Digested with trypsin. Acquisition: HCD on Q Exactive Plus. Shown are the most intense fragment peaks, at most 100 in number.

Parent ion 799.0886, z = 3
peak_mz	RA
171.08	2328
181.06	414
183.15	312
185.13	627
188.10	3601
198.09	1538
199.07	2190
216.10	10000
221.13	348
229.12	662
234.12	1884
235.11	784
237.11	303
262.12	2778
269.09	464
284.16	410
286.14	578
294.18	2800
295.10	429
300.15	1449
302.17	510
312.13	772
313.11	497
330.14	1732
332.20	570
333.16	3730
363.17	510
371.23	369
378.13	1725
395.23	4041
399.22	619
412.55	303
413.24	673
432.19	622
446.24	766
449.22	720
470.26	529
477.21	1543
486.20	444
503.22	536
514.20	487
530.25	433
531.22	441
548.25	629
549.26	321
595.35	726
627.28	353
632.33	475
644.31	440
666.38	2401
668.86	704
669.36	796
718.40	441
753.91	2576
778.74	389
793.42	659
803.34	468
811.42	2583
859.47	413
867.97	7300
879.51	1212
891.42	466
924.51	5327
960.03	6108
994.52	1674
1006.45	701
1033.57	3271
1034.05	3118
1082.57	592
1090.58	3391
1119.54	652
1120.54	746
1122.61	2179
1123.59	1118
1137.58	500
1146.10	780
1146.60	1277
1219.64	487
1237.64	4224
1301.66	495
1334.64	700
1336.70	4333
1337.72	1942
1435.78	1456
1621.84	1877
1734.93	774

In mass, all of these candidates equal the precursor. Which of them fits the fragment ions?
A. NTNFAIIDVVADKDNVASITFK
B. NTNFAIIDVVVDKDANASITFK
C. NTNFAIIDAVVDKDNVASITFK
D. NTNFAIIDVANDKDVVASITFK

C
Series b and y, matched ions: 21 for A, 18 for B, 25 for C and 19 for D.

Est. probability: 0.99
Labelled peaks: [(294.18, "y2"), (395.23, "y3"), (595.35, "y5"), (666.38, "y6"), (879.51, "y8"), (994.52, "y9"), (1122.61, "y10"), (1237.64, "y11"), (1336.70, "y12"), (668.86, "y12^2"), (1435.78, "y13"), (718.40, "y13^2"), (753.91, "y14^2"), (1621.84, "y15"), (811.42, "y15^2"), (1734.93, "y16"), (867.97, "y16^2"), (924.51, "y17^2"), (960.03, "y18^2"), (1033.57, "y19^2"), (1090.58, "y20^2"), (216.10, "b2"), (330.14, "b3"), (477.21, "b4"), (548.25, "b5"), (1219.64, "y11-H2O"), (859.47, "y16-NH3^2"), (198.09, "b2-H2O"), (199.07, "b2-NH3"), (312.13, "b3-H2O"), (313.11, "b3-NH3"), (531.22, "b5-NH3"), (644.31, "b6-NH3"), (188.10, "a2"), (449.22, "a4"), (793.42, "precursor-NH3^3"), (185.13, "int. AI"), (229.12, "int. ID"), (234.12, "int. NF-CO"), (262.12, "int. NF"), (284.16, "int. SIT-H2O"), (286.14, "int. DAV"), (300.15, "int. IDA"), (302.17, "int. SIT"), (332.20, "int. FAI"), (333.16, "int. NFA"), (363.17, "int. TNF"), (399.22, "int. IDAV"), (413.24, "int. AIID"), (446.24, "int. NFAI"), (669.36, "y12^2 isotope")]